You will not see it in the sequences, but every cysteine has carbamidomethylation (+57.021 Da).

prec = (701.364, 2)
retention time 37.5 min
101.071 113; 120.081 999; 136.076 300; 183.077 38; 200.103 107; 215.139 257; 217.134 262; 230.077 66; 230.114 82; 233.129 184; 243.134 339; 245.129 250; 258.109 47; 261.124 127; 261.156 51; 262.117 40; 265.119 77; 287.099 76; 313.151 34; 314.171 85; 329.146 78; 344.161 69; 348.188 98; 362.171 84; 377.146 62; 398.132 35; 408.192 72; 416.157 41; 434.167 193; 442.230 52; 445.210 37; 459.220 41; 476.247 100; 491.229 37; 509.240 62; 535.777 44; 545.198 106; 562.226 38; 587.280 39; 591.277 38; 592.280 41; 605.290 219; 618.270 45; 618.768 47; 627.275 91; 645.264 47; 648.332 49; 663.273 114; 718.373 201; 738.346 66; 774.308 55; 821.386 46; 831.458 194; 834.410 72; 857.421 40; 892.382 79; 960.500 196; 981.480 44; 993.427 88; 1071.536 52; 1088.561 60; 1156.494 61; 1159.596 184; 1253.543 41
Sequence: LEAQELIEQSGGK [firm]
Modified residues: none
Elemental formula: C59H100N16O23
Calculated mass: 1400.7147 Da
Matched intensity: 34%
Bonds covered: 9 of 12
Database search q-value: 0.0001
Source protein: DNA ligase (ligA, P72588)
Location: 613-625
Species: Synechocystis sp.
Measured neutral mass: 1400.713 Da
Order not fixed by the main ion series: L1-E2, G11-K13
Ions assigned: 101.071 [immonium Q]; 215.139 [a(2)]; 243.134 [b(2)]; 261.156 [y(3)]; 314.171 [b(3)]; 329.146 [int(EAQ)]; 348.188 [y(4)]; 442.230 [b(4)]; 459.220 [y(5)-NH3]; 476.247 [y(5)]; 535.777 [y(10)-H2O^2]; 587.280 [y(6)-H2O]; 605.290 [y(6)]; 718.373 [y(7)]; 831.458 [y(8)]; 960.500 [y(9)]; 1071.536 [y(10)-NH3]; 1088.561 [y(10)]; 1159.596 [y(11)]

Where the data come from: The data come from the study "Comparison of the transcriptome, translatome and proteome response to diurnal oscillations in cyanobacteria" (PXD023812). The analysed material came from Synechocystis sp. PCC 6803 substr. GT-I. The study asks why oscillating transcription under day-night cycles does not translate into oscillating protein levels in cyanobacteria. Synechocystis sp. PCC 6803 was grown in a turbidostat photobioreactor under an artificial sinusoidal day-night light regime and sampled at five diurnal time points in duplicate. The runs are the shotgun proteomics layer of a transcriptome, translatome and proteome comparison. Sample details: strain: PCC 6803 substrain GT-I; material: cells; medium: BG-11; setting: turbidostat photobioreactor, artificial day-night light regime, 7% CO2. Digestion was done with trypsin. Tandem mass spectra were obtained on Q Exactive HF by means of HCD fragmentation.